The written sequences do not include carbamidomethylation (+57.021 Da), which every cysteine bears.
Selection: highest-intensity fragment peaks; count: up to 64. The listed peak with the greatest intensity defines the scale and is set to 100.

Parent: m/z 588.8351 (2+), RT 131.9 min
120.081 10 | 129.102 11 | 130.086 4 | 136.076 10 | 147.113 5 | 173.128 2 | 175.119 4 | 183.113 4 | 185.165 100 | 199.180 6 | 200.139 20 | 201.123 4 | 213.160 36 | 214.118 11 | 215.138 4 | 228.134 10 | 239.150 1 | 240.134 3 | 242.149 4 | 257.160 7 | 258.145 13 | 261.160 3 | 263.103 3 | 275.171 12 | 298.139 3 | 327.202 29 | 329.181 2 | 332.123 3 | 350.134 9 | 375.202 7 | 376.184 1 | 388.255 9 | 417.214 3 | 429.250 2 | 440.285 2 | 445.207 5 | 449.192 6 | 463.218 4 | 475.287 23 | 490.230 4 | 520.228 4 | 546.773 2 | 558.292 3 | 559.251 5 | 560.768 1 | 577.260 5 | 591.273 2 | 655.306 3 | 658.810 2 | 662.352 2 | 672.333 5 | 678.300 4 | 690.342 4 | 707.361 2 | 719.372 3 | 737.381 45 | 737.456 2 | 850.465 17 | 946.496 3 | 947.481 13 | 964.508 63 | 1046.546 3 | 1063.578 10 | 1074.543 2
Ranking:
1. IVNLFDSLQK 0.50
2. IVNIFDSLQK 0.50
The sequence fits with Ile and with Leu.
Observed mass: 1175.656 Da
Assigned peaks under the best match: immonium F at 120.081; y1-18 at 129.102; y1-17 at 130.086; y1 at 147.113; int(SL-28) at 173.128; int(SL-18) at 183.113; a2 at 185.165; int(NL-28) at 200.139; int(SL) at 201.123; b2 at 213.160; int(VN) at 214.118; int(NL) at 228.134; int(LQ) at 242.149; y2-18 at 257.160; y2-17 at 258.145; int(LF) at 261.160; int(FD) at 263.103; y2 at 275.171; b3 at 327.202; int(SLQ) at 329.181; int(FDS-18) at 332.123; int(FDS) at 350.134; int(NLF) at 375.202; int(LFD) at 376.184; y3 at 388.255; b4 at 440.285; int(LFDS) at 463.218; y4 at 475.287; int(NLFD) at 490.230; y6-18 at 719.372; y6 at 737.381; y7 at 850.465; y8-18 at 946.496; y8-17 at 947.481; y8 at 964.508; y9-17 at 1046.546; y9 at 1063.578

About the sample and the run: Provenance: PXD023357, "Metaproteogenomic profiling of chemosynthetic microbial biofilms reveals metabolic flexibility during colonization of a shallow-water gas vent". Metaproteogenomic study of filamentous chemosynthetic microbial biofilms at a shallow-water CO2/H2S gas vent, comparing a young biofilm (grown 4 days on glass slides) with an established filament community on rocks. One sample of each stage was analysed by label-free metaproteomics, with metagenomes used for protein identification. Sample conditions: organism: microbial mat metagenome (Epsilon- and Gammaproteobacteria); material: filamentous microbial biofilm; setting: shallow-water marine gas vent, about 3 m depth; extract: total protein, Laemmli buffer and urea, in-gel trypsin digest; method: label-free nanoLC-MS/MS, C18, Q Exactive HF, data-dependent acquisition. Digestion of the proteins employed trypsin.